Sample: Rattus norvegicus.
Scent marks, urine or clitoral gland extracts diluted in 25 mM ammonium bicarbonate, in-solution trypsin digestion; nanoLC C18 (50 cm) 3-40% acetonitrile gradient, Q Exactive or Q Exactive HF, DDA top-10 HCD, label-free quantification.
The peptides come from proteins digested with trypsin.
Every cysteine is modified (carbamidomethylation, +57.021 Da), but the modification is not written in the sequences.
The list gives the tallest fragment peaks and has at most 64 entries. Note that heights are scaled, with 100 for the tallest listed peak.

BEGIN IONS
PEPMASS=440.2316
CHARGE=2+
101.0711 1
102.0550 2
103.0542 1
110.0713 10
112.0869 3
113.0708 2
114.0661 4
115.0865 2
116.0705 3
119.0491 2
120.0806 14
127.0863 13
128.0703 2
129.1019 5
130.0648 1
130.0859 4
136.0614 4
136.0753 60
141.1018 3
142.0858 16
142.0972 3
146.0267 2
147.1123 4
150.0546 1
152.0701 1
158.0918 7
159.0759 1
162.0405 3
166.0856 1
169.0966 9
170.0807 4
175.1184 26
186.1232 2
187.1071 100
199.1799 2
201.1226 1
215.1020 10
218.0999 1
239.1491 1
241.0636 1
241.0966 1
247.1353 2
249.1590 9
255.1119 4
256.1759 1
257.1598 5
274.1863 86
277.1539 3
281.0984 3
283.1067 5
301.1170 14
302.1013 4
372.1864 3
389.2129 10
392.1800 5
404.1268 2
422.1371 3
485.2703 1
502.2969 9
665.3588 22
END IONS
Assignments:
immonium R-NH3	112.0869
immonium Y	136.0753
y1-NH3	158.0918
y1	175.1184
a2	187.1071
b2	215.1020
YL-CO internal	249.1590
y2-H2O	256.1759
y2-NH3	257.1598
y2	274.1863
YL internal	277.1539
y3-NH3	372.1864
y3	389.2129
YLD internal	392.1800
y4-NH3	485.2703
y4	502.2969
y5	665.3588
Possible sequences:
#1 DVYLDVR	98%
Theoretical neutral mass: 878.4498 Da
Bonds covered: 5 of 6
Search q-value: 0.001
Protein: Deoxyribonuclease-1 (Dnase1, P21704)
Species: Rattus norvegicus
Neutral mass: 878.449 Da